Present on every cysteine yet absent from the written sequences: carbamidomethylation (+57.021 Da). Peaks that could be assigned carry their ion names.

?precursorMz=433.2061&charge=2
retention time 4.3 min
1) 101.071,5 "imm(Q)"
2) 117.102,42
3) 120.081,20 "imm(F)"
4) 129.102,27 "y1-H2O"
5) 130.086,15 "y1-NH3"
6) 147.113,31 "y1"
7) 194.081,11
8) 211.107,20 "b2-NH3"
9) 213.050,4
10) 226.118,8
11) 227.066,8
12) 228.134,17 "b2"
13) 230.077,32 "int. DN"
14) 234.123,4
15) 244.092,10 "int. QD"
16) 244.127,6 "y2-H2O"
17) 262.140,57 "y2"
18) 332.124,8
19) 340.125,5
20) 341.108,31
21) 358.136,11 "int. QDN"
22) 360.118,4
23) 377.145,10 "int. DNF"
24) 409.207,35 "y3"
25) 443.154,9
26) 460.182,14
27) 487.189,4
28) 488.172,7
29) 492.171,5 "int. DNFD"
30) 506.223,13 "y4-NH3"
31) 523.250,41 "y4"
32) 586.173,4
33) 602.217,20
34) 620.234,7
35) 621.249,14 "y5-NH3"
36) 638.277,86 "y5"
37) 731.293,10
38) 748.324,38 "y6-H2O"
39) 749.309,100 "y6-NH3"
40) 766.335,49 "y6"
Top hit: VQDNFDK
Estimated confidence: 99%
PTMs: none | Chemical formula: C37H56N10O14 | Explained intensity: 76% | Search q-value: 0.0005

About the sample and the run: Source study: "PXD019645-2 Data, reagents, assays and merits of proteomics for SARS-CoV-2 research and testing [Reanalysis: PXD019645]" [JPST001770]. Proteolysis was carried out with trypsin. The instrument used was Orbitrap Fusion Lumos.